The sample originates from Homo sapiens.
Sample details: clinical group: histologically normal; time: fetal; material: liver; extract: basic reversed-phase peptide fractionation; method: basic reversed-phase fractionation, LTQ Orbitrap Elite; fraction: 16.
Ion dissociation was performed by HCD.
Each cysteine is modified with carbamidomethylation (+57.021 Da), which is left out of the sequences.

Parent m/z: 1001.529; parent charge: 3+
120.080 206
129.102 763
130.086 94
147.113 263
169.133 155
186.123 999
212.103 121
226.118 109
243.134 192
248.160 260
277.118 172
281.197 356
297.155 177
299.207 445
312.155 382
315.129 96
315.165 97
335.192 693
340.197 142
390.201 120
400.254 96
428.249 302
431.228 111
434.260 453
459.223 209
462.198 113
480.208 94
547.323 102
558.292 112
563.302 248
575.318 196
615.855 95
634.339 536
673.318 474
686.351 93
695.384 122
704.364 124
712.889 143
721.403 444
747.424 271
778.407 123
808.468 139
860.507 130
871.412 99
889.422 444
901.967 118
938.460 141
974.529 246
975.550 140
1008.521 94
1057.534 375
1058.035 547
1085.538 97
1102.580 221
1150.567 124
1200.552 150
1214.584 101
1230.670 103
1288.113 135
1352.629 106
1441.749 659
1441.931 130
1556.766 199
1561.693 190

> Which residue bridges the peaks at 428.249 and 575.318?
The peaks are 147.069 apart, matching phenylalanine (F) with residue mass 147.068.

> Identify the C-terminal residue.
That is lysine (K).

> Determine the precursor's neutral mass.
Using (m/z − 1.00728) × 3, the mass is 3001.565 Da.

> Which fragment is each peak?
y(1) +K (147.113); y(2) +T (248.160); y(3) +S (335.192); y(4) +V (434.260); y(5) +E (563.302); y(6) +A (634.339); y(7) +I (747.424); y(8) +L (860.507); y(11) 2+ +KQN (615.855); y(13) 2+ +PN (721.403); b(2) +GK (186.123); b(3) +I (299.207); b(4) +E (428.249); b(5) +F (575.318); b(6) +E (704.364); y(1)-H2O (129.102); y(1)-NH3 (130.086); y(13)-NH3 2+ (712.889); b(3)-H2O (281.197); b(5)-NH3 (558.292); b(6)-H2O (686.351); a(4) (400.254); a(5) (547.323); int. PN (212.103); int. QP (226.118); int. IE (243.134); int. EF (277.118); int. PVD (312.155); int. EGQ (315.129); int. PNK (340.197); int. IEF (390.201); int. PVDF (459.223); int. FEGQ (462.198); int. PVDFVD (673.318); int. PNKQNL (695.384); immonium F (120.080)

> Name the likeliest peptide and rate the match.
GKIEFEGQPVDFVDPNKQNLIAEVSTK (90%)

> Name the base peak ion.
The ion observed at m/z 186.123 is b(2). It represents the first 2 residues (GK), charge 1+.

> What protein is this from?
Carbamoyl-phosphate synthase [ammonia], mitochondrial (CPS1, P31327), residues 181 to 207.

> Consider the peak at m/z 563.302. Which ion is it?
The peak at m/z 563.302 is assigned to y(5), which represents the last 5 residues (EVSTK), charge 1+.

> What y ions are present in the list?
y1, y2, y3, y4, y5, y6, y7, y8, y11 and y13.